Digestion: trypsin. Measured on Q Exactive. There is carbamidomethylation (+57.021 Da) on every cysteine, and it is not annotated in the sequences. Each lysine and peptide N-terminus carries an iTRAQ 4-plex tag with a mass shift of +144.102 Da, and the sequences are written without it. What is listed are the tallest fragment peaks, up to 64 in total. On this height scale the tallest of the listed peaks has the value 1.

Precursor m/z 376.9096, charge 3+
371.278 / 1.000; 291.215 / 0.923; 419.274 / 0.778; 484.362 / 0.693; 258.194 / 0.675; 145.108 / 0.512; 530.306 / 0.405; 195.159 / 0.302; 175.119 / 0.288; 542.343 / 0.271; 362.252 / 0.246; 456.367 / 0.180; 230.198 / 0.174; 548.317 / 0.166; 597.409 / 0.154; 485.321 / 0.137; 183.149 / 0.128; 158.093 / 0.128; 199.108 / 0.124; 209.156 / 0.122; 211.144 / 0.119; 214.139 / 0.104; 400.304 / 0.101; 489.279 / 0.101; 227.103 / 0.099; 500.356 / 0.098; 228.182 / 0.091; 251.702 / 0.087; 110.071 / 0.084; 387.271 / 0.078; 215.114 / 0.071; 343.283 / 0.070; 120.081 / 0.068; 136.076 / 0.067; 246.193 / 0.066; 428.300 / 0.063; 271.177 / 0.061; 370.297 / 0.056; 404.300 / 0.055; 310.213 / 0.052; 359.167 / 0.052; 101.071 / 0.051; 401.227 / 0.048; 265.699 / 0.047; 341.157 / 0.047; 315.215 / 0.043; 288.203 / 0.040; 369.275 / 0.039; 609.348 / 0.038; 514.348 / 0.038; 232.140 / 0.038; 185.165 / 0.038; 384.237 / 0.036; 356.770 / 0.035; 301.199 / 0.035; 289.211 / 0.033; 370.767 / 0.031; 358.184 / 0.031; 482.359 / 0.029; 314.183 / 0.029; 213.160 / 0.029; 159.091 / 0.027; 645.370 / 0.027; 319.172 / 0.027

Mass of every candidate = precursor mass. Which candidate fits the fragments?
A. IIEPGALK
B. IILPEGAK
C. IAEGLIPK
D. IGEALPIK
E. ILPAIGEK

Answer: B

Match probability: 90%
Identified fragments:
145.108 → tag ion
183.149 → LP-28 internal
199.108 → PE-28 internal
211.144 → LP internal
227.103 → PE internal
230.198 → a1
258.194 → b1
291.215 → y1
314.183 → y5-18^2
343.283 → a2
362.252 → y2
371.278 → b2
419.274 → y3
456.367 → a3
484.362 → b3
530.306 → y4-18
548.317 → y4
645.370 → y5